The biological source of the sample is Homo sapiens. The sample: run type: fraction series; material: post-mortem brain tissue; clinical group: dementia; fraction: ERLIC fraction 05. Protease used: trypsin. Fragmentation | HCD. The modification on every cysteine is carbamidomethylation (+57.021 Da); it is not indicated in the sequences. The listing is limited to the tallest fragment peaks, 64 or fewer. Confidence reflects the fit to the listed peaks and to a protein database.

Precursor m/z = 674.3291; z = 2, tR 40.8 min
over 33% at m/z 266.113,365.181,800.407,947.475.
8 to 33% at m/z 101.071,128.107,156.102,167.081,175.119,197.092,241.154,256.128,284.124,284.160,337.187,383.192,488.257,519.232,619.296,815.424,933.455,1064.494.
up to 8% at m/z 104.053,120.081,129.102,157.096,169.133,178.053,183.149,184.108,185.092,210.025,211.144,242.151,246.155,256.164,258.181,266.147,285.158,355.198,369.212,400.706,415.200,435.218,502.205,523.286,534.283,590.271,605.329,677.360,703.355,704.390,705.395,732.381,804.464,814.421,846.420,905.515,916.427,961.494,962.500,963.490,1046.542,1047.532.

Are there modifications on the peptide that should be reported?
Yes: acetylation on the N-terminus.

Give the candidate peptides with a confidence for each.
#1 (+42.01)-IQMSNLMNQAR (almost certain)

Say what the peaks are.
101.071 (immonium Q); 104.053 (immonium M); 128.107 (a1); 156.102 (b1); 175.119 (y1); 246.155 (y2); 256.164 (a2); 266.147 (b2-H2O); 284.160 (b2); 415.200 (b3); 488.257 (y4); 619.296 (y5); 732.381 (y6); 846.420 (y7); 916.427 (y8-NH3); 933.455 (y8); 1064.494 (y9)

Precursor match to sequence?
Using the theoretical m/z of 674.3290, one obtains an error of +0.1 ppm.

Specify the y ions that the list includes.
y1, y2, y4, y5, y6, y7, y8 and y9.

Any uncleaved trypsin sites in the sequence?
There are none.

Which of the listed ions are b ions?
b1, b2 and b3.